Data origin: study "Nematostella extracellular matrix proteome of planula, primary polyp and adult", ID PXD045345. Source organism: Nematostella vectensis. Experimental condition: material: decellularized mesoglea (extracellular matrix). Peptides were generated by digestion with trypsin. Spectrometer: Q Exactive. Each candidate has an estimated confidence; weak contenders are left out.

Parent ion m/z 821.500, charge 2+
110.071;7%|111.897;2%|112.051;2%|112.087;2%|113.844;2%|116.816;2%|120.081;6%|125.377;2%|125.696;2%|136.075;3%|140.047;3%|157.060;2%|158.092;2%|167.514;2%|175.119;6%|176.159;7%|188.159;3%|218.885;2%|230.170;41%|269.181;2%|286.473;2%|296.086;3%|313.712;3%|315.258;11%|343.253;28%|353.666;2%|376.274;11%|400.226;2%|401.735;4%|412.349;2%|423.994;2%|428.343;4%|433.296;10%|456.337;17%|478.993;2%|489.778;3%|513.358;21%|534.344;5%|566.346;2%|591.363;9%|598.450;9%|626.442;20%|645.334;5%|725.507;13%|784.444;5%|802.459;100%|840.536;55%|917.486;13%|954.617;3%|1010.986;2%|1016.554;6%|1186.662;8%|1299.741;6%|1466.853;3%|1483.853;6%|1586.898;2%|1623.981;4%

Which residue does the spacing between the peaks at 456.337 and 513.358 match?
A residue mass of 57.021, that of glycine (G), matches the observed gap of 57.021.

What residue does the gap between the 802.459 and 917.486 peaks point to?
Subtraction gives 115.027, which matches the residue mass of aspartate (D) (115.027).

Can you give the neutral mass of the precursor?
Result 1640.985 Da; calc: (m/z − 1.00728) × 2.

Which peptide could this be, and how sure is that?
{"[TMT6plex]-LLGIVDPNGTGK[TMT6plex]": 0.99}

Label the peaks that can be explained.
376.274,y1+ +K[TMT6plex]
433.296,y2+ +G
534.344,y3+ +T
591.363,y4+ +G
802.459,y6+ +PN
401.735,y6++
917.486,y7+ +D
1016.554,y8+ +V
1186.662,y10+ +GI
1299.741,y11+ +L
343.253,b1+ +[TMT6plex]-L
456.337,b2+ +L
513.358,b3+ +G
626.442,b4+ +I
725.507,b5+ +V
840.536,b6+ +D
784.444,y6-H2O+
315.258,a1+
428.343,a2+
598.450,a4+
230.170,cleaved tag

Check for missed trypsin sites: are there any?
None were missed.

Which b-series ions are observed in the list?
b1, b2, b3, b4, b5 and b6.

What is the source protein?
Alpha actinin (NEMVEDRAFT_v1g206855, A7S4X0), residues 799 to 810; it is shared, with other genes numbering 1.